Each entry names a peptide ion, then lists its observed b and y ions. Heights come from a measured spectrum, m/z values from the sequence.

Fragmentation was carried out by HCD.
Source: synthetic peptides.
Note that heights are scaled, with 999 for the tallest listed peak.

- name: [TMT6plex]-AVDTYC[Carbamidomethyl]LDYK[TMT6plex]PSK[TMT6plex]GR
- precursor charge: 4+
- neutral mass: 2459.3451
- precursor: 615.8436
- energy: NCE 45
peak	m/z	int	Ion
1	175.119	170	y1
2	232.140	50	y2
3	295.203	10	y3 2+
4	301.207	350	b1
5	377.585	10	y6 3+
6	387.245	120	y5 2+
7	400.276	240	b2
8	431.940	180	y7 3+
9	470.282	20	y8 3+
10	507.977	10	y9 3+
11	515.303	999	b3
12	561.320	30	y10 3+
13	565.874	30	y6 2+
14	616.350	629	b4
15	647.406	200	y7 2+
16	649.357	10	y12 3+
17	676.430	10	y4
18	704.919	90	y8 2+
19	773.483	290	y5
20	779.414	190	b5
21	841.477	60	y10 2+
22	844.442	30	b10 2+
23	923.008	20	y11 2+
24	939.444	80	b6
25	1031.046	20	y13 2+
26	1052.528	20	b7
27	1167.555	90	b8
28	1293.804	10	y7

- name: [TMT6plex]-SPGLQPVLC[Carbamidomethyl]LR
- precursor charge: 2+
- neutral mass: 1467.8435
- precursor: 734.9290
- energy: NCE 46
peak	m/z	int	Ion
1	175.119	929	y1
2	288.203	300	y2
3	317.202	999	b1
4	448.234	190	y3
5	471.276	889	b3
6	561.318	190	y4
7	584.361	869	b4
8	660.386	100	y5
9	712.419	979	b5
10	757.439	559	y6
11	809.472	50	b6
12	885.497	90	y7
13	908.540	100	b7
14	998.582	60	y8
15	1055.603	130	y9
16	1152.656	320	y10

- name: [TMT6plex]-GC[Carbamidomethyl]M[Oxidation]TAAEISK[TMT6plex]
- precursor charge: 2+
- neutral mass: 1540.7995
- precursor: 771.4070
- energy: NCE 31
peak	m/z	int	Ion
1	287.192	200	b1
2	376.276	519	y1
3	447.222	310	b2
4	463.308	799	y2
5	576.392	999	y3
6	594.258	140	b3
7	695.305	200	b4
8	705.434	519	y4
9	766.343	210	b5
10	776.472	669	y5
11	837.380	210	b6
12	847.509	749	y6
13	948.556	270	y7
14	966.422	440	b7
15	1079.506	320	b8
16	1166.538	200	b9

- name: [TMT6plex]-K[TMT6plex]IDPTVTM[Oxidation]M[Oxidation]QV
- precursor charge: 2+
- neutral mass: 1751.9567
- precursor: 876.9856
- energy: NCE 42
peak	m/z	int	Ion
1	118.086	18	y1
2	246.145	54	y2
3	393.180	71	y3
4	507.323	428	b5 2+
5	556.858	285	b6 2+
6	587.428	446	b1
7	607.381	285	b7 2+
8	680.899	36	b8 2+
9	700.512	125	b2
10	815.539	999	b3
11	912.592	36	b4
12	1013.640	143	b5
13	1112.708	71	b6
14	1213.756	71	b7

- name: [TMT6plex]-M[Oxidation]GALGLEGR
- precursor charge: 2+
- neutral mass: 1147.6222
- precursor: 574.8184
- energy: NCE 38
peak	m/z	int	Ion
1	175.119	280	y1
2	232.140	999	y2
3	361.183	30	y3
4	377.206	60	b1
5	434.227	20	b2
6	474.267	20	y4
7	505.264	50	b3
8	531.289	90	y5
9	618.348	30	b4
10	644.373	50	y6
11	675.370	70	b5
12	715.410	50	y7
13	772.431	220	y8
14	788.454	30	b6
15	917.496	30	b7

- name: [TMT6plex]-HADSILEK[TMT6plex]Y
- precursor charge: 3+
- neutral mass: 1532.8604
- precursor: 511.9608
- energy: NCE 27
peak	m/z	int	Ion
1	182.081	90	y1
2	277.150	140	b3 2+
3	320.666	410	b4 2+
4	367.229	60	b1
5	377.208	180	b5 2+
6	391.237	50	y4 2+
7	433.750	90	b6 2+
8	438.266	30	b2
9	498.272	60	b7 2+
10	539.339	759	y2
11	553.293	200	b3
12	640.325	799	b4
13	668.382	999	y3
14	676.901	110	b8 2+
15	753.409	839	b5
16	781.466	749	y4
17	866.493	120	b6

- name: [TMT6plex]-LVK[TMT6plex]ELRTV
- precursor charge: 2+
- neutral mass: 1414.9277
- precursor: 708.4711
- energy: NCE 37
peak	m/z	int	Ion
1	219.134	20	y2
2	343.254	400	b1
3	375.235	80	y3
4	442.323	210	b2
5	464.815	160	b4 2+
6	488.319	999	y4
7	521.357	120	b5 2+
8	537.348	90	y7 2+
9	599.408	480	b6 2+
10	617.362	70	y5
11	649.932	150	b7 2+
12	799.581	180	b3
13	928.623	480	b4
14	974.620	160	y6
15	1041.707	60	b5
16	1073.688	270	y7

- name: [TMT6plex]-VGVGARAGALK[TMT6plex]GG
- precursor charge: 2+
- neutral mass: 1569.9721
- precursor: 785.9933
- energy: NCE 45
peak	m/z	int	Ion
1	329.239	809	b1
2	386.260	999	b2
3	449.277	40	b8 2+
4	479.803	30	y8 2+
5	485.328	609	b3
6	490.319	500	y3
7	542.350	490	b4
8	543.833	30	y10 2+
9	603.403	240	y4
10	613.387	300	b5
11	674.440	150	y5
12	731.461	200	y6
13	769.488	150	b6
14	802.498	210	y7
15	840.525	40	b7
16	897.547	40	b8
17	958.600	30	y8
18	968.584	40	b9
19	1029.637	30	y9
20	1081.668	100	b10
21	1086.658	90	y10
22	1242.748	210	y12

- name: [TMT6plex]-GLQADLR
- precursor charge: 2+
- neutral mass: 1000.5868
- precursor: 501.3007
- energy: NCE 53
peak	m/z	int	Ion
1	175.119	989	y1
2	287.192	410	b1
3	288.203	999	y2
4	400.276	260	b2
5	403.230	10	y3
6	528.334	170	b3
7	599.371	30	b4
8	714.398	40	b5
9	715.410	20	y6

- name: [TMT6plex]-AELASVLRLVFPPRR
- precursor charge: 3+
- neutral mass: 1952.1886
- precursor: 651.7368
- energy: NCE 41
peak	m/z	int	Ion
1	175.119	999	y1
2	263.166	10	y4 2+
3	301.207	100	b1
4	430.250	150	b2
5	442.777	10	y7 2+
6	520.827	10	y8 2+
7	525.326	60	y4
8	535.332	160	b8 2+
9	543.334	110	b3
10	591.874	100	b9 2+
11	614.371	130	b4
12	641.408	170	b10 2+
13	672.394	40	y5
14	701.403	230	b5
15	714.942	240	b11 2+
16	763.469	40	b12 2+
17	771.462	20	y6
18	800.472	140	b6
19	811.995	30	b13 2+
20	884.547	40	y7
21	890.046	90	b14 2+
22	913.556	50	b7

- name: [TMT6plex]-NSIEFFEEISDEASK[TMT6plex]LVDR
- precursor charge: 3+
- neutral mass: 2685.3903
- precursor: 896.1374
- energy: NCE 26
peak	m/z	int	Ion
1	175.119	589	y1
2	290.146	50	y2
3	344.213	140	b1
4	389.214	50	y3
5	430.282	30	y5 2+
6	431.245	90	b2
7	473.798	40	y6 2+
8	502.298	50	y4
9	509.316	210	y7 2+
10	544.329	150	b3
11	573.838	869	y8 2+
12	631.351	40	y9 2+
13	673.372	260	b4
14	674.867	100	y10 2+
15	731.409	210	y11 2+
16	795.930	150	y12 2+
17	820.440	240	b5
18	860.452	80	y13 2+
19	933.986	80	y14 2+
20	946.588	40	y6
21	967.509	120	b6
22	1007.520	170	y15 2+
23	1017.625	60	y7
24	1072.042	140	y16 2+
25	1093.057	120	b15 2+
26	1096.551	130	b7
27	1128.583	110	y17 2+
28	1146.668	70	y8
29	1149.599	70	b16 2+
30	1172.099	150	y18 2+
31	1199.133	90	b17 2+
32	1225.594	340	b8
33	1256.647	999	b18 2+
34	1261.695	60	y9
35	1338.678	60	b9
36	1348.727	200	y10
37	1461.811	60	y11
38	1540.737	230	b11

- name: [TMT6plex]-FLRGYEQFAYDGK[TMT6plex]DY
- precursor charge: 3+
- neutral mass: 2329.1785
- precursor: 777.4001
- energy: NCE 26
peak	m/z	int	Ion
1	182.081	41	y1
2	297.108	51	y2
3	323.716	31	b3 2+
4	352.226	21	b4 2+
5	413.711	41	y5 2+
6	433.758	41	b5 2+
7	495.243	144	y6 2+
8	498.279	412	b6 2+
9	530.761	41	y7 2+
10	562.309	721	b7 2+
11	604.295	31	y8 2+
12	635.843	711	b8 2+
13	646.424	21	b3
14	654.366	62	y3
15	668.325	21	y9 2+
16	671.361	999	b9 2+
17	703.445	21	b4
18	711.387	721	y4
19	752.893	288	b10 2+
20	810.406	546	b11 2+
21	826.414	515	y5
22	838.917	31	b12 2+
23	866.509	31	b5
24	989.478	340	y6
25	995.551	72	b6
26	1060.515	216	y7
27	1123.610	72	b7
28	1207.583	72	y8
29	1270.678	21	b8
30	1335.642	21	y9
31	1341.715	31	b9

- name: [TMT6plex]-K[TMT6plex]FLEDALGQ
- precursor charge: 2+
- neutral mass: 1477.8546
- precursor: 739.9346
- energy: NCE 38
peak	m/z	int	Ion
1	147.076	90	y1
2	204.098	70	y2
3	488.815	80	b4 2+
4	546.329	999	b5 2+
5	581.847	390	b6 2+
6	587.428	40	b1
7	638.389	110	b7 2+
8	666.900	80	b8 2+
9	734.497	20	b2
10	847.581	20	b3
11	976.623	10	b4
12	1091.650	90	b5
13	1162.687	40	b6
14	1275.771	10	b7